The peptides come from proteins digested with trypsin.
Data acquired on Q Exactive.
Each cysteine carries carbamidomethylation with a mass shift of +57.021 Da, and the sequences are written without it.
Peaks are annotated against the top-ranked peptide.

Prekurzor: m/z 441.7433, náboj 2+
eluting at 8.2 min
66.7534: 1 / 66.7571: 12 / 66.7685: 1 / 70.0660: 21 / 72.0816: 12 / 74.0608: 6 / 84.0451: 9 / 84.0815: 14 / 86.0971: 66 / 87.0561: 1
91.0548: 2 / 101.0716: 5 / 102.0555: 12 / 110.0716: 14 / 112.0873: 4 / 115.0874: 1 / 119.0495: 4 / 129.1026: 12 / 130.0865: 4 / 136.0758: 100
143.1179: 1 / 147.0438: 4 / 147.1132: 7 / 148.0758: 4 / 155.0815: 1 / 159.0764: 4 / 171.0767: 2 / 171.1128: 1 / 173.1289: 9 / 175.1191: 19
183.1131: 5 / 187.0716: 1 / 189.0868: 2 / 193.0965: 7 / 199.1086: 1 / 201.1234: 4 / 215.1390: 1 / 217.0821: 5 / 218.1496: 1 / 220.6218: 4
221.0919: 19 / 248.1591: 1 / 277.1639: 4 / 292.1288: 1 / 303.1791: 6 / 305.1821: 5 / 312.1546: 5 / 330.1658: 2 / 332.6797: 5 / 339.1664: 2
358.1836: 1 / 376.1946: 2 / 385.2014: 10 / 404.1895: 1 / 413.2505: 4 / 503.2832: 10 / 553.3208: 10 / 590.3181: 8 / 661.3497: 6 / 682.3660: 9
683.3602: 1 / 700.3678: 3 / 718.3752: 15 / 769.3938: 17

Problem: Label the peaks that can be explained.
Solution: y1+ (175.1191); y2+ (303.1791); y4+ (553.3208); y4++ (277.1639); y5+ (682.3660); y6+ (769.3938); y6++ (385.2014); b2+ (201.1234); b3+ (330.1658); y5-H2O++ (332.6797); y6-H2O++ (376.1946); b2-H2O+ (183.1131); b3-H2O+ (312.1546); a2+ (173.1289); immonium E-H2O (84.0451); immonium L/I (86.0971); immonium Q (101.0716); immonium E (102.0555); immonium H (110.0716); immonium R-NH3 (112.0873)

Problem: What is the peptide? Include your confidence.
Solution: LSELHQR
How sure: 0.98
Probably mixed in: YGASPTSAK, 2+, precursor 441.22. Ions: y1+ (147.1132); y2+ (218.1496); b2+ (221.0919); b3+ (292.1288); y3+ (305.1821); y5+ (503.2832); y6+ (590.3181); y7+ (661.3497); y8+ (718.3752)